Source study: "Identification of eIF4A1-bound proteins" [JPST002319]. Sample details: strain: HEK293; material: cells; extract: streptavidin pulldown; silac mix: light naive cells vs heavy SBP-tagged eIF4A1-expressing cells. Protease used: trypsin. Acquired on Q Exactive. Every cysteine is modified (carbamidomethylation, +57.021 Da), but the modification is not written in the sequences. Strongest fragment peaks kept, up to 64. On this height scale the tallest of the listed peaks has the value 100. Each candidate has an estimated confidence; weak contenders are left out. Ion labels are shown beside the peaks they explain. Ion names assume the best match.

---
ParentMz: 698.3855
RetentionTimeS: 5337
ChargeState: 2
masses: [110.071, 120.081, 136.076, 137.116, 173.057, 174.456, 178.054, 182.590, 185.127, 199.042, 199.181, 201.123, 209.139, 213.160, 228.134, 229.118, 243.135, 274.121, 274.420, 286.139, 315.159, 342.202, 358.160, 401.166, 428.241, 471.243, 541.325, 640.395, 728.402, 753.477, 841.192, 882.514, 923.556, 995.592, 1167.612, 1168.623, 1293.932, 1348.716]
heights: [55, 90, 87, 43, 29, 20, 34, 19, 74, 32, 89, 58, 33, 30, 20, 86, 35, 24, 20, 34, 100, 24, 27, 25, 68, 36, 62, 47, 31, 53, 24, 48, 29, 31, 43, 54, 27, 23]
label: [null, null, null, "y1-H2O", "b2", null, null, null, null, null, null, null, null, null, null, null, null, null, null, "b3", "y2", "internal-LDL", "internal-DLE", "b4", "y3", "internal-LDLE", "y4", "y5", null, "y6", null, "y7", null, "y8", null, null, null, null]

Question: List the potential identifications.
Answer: GDLDLELVLLCK[Label:13C(6)15N(2)] - 99%